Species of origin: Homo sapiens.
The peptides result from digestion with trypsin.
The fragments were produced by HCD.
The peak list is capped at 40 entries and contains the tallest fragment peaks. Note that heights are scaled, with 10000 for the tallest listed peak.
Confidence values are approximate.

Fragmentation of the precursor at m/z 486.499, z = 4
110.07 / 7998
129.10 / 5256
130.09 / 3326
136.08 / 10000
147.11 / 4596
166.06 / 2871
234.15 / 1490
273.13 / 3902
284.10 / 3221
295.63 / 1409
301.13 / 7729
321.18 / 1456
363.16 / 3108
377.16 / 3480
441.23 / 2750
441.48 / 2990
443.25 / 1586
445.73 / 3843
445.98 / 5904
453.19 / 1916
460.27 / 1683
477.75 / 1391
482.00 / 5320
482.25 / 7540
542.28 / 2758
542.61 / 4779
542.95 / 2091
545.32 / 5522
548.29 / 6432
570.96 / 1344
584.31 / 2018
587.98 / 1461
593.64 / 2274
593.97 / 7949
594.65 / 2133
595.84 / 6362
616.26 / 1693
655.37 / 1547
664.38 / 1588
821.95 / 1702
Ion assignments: [(110.07, "immonium H"), (129.10, "y1-H2O"), (130.09, "y1-NH3"), (136.08, "immonium Y"), (147.11, "y1"), (234.15, "y2"), (273.13, "a2"), (301.13, "b2"), (321.18, "y3"), (377.16, "b5++"), (443.25, "y12+++"), (445.73, "y15++++"), (445.98, "y15++++ M+1"), (453.19, "internal HWE"), (460.27, "y8++"), (482.00, "p-H2O++++"), (482.25, "p-NH3++++"), (545.32, "y10++"), (548.29, "y14+++"), (593.97, "y15+++"), (595.84, "y11++"), (616.26, "b4"), (655.37, "y12-H2O++"), (664.38, "y12++")]
Call: YHWEHTGLTLREVSSK
Estimated confidence: 99%
Competing matches: none
Theoretical neutral mass: 1941.9697 Da; Share of listed intensity explained: 74%; Bond coverage: 9 of 15